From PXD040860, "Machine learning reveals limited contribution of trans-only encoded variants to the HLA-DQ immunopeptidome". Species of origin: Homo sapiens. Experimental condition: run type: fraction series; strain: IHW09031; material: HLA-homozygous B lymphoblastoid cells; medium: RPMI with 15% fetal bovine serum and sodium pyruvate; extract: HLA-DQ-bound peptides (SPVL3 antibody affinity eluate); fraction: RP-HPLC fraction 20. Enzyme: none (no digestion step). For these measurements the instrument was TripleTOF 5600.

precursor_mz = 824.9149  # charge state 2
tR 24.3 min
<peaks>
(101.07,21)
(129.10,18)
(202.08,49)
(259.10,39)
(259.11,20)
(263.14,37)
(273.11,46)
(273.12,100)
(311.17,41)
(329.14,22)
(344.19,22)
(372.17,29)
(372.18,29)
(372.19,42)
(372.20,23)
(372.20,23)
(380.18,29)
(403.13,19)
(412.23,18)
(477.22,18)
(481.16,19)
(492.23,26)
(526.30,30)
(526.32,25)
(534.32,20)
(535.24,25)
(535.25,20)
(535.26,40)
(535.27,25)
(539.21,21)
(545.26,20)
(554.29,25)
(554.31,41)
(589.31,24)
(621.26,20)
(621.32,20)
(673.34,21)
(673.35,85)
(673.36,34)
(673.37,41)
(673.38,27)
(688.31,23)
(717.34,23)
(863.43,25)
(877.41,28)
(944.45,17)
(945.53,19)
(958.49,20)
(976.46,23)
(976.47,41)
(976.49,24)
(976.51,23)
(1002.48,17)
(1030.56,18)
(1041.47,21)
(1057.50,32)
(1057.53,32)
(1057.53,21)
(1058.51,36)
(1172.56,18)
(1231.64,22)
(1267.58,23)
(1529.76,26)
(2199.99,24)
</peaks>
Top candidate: SGQVYVNDLPVNSGVT
Estimated confidence: 90%
Alternatives: nothing close
Cleavages seen: 6 of 15
From protein: Glycoprotein integral membrane protein 1 (GINM1, Q9NU53)
Species: Homo sapiens
Precursor neutral mass: 1647.815 Da
Interpreted peaks: 477.22 [y5], 673.35 [y7 +PV], 273.12 [b3 +SGQ], 372.19 [b4 +V], 535.25 [b5 +Y], 976.47 [b9], 1172.56 [b11 +PV], 1529.76 [b15], 958.49 [b9-H2O], 344.19 [a4], 311.17 [int PVN], 329.14 [int VND], 554.29 [int PVNSGV]